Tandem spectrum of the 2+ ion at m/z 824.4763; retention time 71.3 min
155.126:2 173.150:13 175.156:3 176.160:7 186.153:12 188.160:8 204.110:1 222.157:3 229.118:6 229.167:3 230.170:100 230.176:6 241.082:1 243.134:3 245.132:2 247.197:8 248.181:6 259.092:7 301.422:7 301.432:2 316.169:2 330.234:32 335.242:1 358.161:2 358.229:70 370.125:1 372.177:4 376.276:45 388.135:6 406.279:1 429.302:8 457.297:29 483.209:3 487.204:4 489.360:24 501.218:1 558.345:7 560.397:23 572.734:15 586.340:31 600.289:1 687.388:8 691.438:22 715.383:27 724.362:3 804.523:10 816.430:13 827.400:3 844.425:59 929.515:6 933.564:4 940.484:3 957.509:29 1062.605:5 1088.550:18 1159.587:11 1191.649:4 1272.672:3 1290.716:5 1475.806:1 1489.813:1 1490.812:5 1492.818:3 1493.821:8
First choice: (tmt)-QVEEEIMALK(tmt) - 0.99
Elemental formula: C67[13C]8H128N14[15N]2O22S; Matched intensity: 84%; Backbone bonds with an ion: 9 of 9; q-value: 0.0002; Protein: Plectin (Plec, Q9QXS1); Position in protein: 2067-2076; Species: Mus musculus; Measured neutral mass: 1646.938 Da; Residues whose order the peaks leave open: none
Peak assignments: int. VE (229.118) | whole tag (230.170) | int. EE-H2O (241.082) | int. EI (243.134) | int. IM (245.132) | int. EE (259.092) | int. IMA (316.169) | a1 (330.234) | int. VEE (358.161) | b1 (358.229) | int. EEE-H2O (370.125) | int. EEI (372.177) | y1 (376.276) | int. EEE (388.135) | a2 (429.302) | b2 (457.297) | int. VEEE (487.204) | y2 (489.360) | int. EEEI (501.218) | a3 (558.345) | y3 (560.397) | b3 (586.340) | a4 (687.388) | y4 (691.438) | b4 (715.383) | y5 (804.523) | a5 (816.430) | b5-NH3 (827.400) | b5 (844.425) | a6 (929.515) | y6 (933.564) | b6-NH3 (940.484) | b6 (957.509) | y7 (1062.605) | b7 (1088.550) | b8 (1159.587) | y8 (1191.649) | b9 (1272.672) | y9 (1290.716)

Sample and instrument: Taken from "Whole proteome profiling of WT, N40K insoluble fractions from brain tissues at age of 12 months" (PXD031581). Source organism: Mus musculus. Conditions of this sample: run type: fraction series; material: hippocampus; time: 12 months of age; extract: RIPA-insoluble fraction (8 M urea, 2% SDS); tmt mix: wild type and N40K transgenic; fraction: 36. Protease: trypsin. Note that the data were acquired on Q Exactive HF with HCD fragmentation.